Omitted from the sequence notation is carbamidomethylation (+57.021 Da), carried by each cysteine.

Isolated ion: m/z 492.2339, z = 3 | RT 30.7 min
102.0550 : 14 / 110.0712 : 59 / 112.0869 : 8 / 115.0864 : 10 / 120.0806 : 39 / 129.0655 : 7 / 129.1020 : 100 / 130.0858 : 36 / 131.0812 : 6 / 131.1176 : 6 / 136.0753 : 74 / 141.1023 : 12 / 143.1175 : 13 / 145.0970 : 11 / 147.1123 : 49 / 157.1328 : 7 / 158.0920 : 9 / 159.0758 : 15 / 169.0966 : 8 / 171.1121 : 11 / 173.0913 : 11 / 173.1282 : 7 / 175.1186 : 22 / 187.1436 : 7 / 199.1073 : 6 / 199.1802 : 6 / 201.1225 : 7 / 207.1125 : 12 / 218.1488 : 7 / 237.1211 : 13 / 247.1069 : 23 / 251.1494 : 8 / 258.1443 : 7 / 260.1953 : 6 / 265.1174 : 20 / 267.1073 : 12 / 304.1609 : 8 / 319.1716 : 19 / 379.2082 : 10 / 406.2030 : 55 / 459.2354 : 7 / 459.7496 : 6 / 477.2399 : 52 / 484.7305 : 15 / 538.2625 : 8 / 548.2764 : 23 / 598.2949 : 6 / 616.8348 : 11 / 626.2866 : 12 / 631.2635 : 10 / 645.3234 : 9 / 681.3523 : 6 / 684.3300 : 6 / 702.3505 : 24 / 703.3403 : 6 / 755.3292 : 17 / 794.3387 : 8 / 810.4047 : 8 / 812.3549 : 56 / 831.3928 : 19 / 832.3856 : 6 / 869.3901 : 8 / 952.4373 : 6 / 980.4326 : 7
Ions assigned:
| m/z | ion |
|---|---|
| 175.12 | y1 +R |
| 319.17 | y3 +GS |
| 406.20 | y4 +S |
| 477.24 | y5 +A |
| 548.28 | y6 +A |
| 645.32 | y7 +P |
| 702.35 | y8 +G |
| 831.39 | y9 +E |
| 484.73 | y10(2+) +H |
| 158.09 | y1-17 |
| 626.29 | b5-18 |
| 755.33 | b6-18 |
| 812.35 | b7-18 |
| 102.06 | a1 |
| 265.12 | a2 |
| 131.08 | internal-AS-28 |
| 141.10 | internal-PA-28 |
| 159.08 | internal-AS |
| 169.10 | internal-PA |
| 251.15 | internal-LH |
| 267.11 | internal-HE |
| 110.07 | Imm-H |
| 112.09 | Imm-R-17 |
| 136.08 | Imm-Y |
Best match: EYTLHEGPAASGSR
Match confidence: 99%
Other possibilities: none close
Modifications: none; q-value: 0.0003; Precursor neutral mass: 1473.680 Da; Order taken from the database: E1-L4, G12-S13

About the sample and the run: The proteins were cleaved with trypsin. The peptide ions were fragmented by HCD; the mass spectrometer was Q Exactive Plus.